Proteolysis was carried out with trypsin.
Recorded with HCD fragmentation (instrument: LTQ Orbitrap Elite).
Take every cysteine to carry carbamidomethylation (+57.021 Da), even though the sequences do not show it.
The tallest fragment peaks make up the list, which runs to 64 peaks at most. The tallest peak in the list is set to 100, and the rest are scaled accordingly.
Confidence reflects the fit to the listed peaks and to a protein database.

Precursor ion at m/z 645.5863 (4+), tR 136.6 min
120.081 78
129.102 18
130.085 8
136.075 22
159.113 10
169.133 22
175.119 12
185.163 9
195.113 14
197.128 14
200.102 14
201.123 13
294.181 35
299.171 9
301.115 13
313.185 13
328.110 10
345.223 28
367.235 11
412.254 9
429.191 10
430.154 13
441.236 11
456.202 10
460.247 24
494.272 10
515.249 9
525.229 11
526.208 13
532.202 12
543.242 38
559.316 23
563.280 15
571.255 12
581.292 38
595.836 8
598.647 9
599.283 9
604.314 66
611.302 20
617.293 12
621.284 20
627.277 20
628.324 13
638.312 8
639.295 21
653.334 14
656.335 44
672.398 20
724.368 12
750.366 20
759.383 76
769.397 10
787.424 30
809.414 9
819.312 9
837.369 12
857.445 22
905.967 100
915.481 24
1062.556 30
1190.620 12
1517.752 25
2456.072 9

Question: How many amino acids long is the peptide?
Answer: Residues: 23.

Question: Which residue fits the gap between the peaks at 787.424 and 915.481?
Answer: The peaks are 128.057 apart, matching glutamine (Q) with residue mass 128.059.

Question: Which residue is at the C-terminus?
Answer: R, arginine.

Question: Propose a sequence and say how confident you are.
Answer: {"IEDANLIPPVPDDKFQDLVDAVR": 0.99}

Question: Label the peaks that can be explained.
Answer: 175.119 = y1; 345.223 = y3; 460.247 = y4; 559.316 = y5; 672.398 = y6; 787.424 = y7; 915.481 = y8; 1062.556 = y9; 595.836 = y10²⁺; 653.334 = y11²⁺; 1517.752 = y13; 857.445 = y15²⁺; 905.967 = y16²⁺; 604.314 = y16³⁺; 429.191 = b4; 543.242 = b5; 656.335 = b6; 769.397 = b7; 759.383 = b14²⁺; 750.366 = y13-H2O²⁺; 525.229 = b5-H2O; 526.208 = b5-NH3; 638.312 = b6-H2O; 639.295 = b6-NH3; 628.324 = a6; 169.133 = PV-CO internal; 195.113 = PP internal; 197.128 = PV internal; 294.181 = PPV internal; 299.171 = ANL internal; 301.115 = DAN internal; 328.110 = PDD internal; 412.254 = ANLI internal; 430.154 = EDAN internal; 621.284 = PPVPDD internal; 120.081 = imm F

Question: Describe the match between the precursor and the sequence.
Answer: The calculated value is m/z 645.5892, and the resulting error is -4.6 ppm.

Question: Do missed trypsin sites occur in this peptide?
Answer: 1 in total, after K14.

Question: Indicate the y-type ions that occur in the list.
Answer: y1, y3, y4, y5, y6, y7, y8, y9, y10, y11, y13, y15 and y16.

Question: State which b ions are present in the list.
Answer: b4, b5, b6, b7 and b14.